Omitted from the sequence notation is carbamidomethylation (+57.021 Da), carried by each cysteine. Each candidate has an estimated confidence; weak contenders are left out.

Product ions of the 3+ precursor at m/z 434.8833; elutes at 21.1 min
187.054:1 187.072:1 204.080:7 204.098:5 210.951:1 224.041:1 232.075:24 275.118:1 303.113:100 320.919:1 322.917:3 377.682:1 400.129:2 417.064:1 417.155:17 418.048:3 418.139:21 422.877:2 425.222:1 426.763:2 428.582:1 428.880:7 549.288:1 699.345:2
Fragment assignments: 549.29 [y5]; 377.68 [b7++]; 428.88 [precursor-H2O+++]
Putative peptide: DHGTVLMTVSDK
Confidence: about even, 60%
Could also be: other - about even, 40%

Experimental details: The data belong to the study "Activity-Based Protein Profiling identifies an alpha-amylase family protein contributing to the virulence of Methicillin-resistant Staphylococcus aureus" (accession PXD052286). Organism of origin: Staphylococcus aureus. Conditions of this sample: strain: USA300 JE2; material: cells; medium: tryptic soy agar with 100 mM MgCl2; time: 24 h growth; extract: streptavidin enrichment of probe-labelled proteins. Digestion of the proteins employed trypsin. Instrument used: LTQ Orbitrap. Fragmentation used: CID.